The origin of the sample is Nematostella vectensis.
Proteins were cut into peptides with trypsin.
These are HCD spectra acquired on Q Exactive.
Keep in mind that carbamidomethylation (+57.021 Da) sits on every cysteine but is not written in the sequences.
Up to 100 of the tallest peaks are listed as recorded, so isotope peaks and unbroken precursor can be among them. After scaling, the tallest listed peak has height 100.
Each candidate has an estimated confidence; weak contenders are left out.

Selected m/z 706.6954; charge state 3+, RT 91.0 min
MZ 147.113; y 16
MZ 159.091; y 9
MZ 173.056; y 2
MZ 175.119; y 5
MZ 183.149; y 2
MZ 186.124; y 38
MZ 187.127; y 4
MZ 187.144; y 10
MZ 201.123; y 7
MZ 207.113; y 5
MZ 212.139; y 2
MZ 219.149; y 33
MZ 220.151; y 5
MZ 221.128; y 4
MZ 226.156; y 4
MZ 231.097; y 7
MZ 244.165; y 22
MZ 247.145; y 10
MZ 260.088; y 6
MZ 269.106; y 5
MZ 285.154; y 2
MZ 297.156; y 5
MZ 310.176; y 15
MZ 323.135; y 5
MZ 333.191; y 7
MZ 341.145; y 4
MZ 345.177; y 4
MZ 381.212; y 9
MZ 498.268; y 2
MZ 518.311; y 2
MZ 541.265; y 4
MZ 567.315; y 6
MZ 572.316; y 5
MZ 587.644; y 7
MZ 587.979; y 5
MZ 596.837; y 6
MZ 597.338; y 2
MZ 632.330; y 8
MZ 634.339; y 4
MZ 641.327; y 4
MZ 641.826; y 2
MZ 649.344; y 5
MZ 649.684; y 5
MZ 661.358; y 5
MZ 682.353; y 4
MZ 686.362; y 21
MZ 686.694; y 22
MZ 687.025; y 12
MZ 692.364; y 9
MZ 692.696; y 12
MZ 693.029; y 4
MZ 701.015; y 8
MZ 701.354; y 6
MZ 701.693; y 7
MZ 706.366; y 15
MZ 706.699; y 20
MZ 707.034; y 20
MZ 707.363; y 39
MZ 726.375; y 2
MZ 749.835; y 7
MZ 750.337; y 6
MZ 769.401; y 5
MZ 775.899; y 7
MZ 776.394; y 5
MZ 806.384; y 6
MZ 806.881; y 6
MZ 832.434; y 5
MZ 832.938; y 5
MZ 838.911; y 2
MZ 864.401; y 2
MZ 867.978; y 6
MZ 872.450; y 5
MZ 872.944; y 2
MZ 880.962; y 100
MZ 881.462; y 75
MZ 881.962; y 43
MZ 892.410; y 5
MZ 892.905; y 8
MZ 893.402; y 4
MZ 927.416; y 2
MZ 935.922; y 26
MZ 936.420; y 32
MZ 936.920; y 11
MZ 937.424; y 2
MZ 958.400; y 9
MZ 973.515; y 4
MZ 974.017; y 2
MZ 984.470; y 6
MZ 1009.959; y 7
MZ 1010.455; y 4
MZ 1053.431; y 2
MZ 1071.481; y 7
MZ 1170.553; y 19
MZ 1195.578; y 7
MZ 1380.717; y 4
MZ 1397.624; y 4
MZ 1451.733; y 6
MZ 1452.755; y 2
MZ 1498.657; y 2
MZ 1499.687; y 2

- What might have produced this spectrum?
  - [+43.0058]-EGKPLNDEERNLLSVAYK (prob. 90%)

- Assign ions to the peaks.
  147.113: y(1) | 173.056: b(1) | 310.176: y(2) | 341.145: b(3)-NH3 | 381.212: y(3) | 567.315: y(5) | 587.644: y(15)^3+ | 587.979: y(15)^3+ 13C | 596.837: y(10)^2+ | 597.338: y(10)^2+ 13C | 661.358: y(11)^2+ | 682.353: b(6) | 701.015: precursor-NH3^3+ | 701.354: precursor-NH3^3+ 13C | 701.693: precursor-NH3^3+ 13C2 | 706.699: precursor^3+ | 707.034: precursor^3+ 13C | 707.363: precursor^3+ 13C2 | 775.899: y(13)^2+ | 832.434: y(14)^2+ | 832.938: y(14)^2+ 13C | 872.450: y(15)-NH3^2+ | 872.944: y(15)-NH3^2+ 13C | 880.962: y(15)^2+ | 881.462: y(15)^2+ 13C | 881.962: y(15)^2+ 13C2 | 973.515: y(17)^2+ | 974.017: y(17)^2+ 13C